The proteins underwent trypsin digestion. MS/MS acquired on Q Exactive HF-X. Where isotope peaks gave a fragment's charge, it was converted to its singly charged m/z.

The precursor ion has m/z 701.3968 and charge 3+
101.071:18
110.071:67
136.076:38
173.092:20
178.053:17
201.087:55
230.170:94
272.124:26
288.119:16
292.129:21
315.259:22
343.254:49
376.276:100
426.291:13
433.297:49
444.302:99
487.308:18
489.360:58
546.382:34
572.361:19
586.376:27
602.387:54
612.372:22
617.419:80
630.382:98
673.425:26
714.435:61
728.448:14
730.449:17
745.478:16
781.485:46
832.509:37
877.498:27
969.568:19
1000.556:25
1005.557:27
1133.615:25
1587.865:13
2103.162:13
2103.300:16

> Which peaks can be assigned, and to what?
y1 = 376.28; y2 = 433.30; y3 = 546.38; y4 = 617.42; y5 = 745.48; y6 = 832.51; y7 = 969.57; b1 = 343.25; b3 = 487.31; b4 = 586.38; b5 = 714.44; b6 = 877.50; b7 = 1005.56; b8 = 1133.62; y5-NH3 = 728.45; a1 = 315.26; internal QY = 292.13; Imm-Q = 101.07; Imm-H = 110.07; Imm-Y = 136.08; tag ion = 230.17

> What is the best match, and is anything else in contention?
[TMT6plex]-LSGVQYQQHSQALGK[TMT6plex]
Confidence: confident, 99%
Not ruled out: none close

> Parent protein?
Appetite-regulating hormone (GHRL, Q9UBU3), residues 86 to 100.

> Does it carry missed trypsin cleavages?
No, none.

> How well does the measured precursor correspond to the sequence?
Against the calculated m/z of 701.3968, the error is 0.0 ppm.

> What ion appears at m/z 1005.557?
Peak m/z 1005.557 -> b7: the first 7 residues (LSGVQYQ), charge 1+.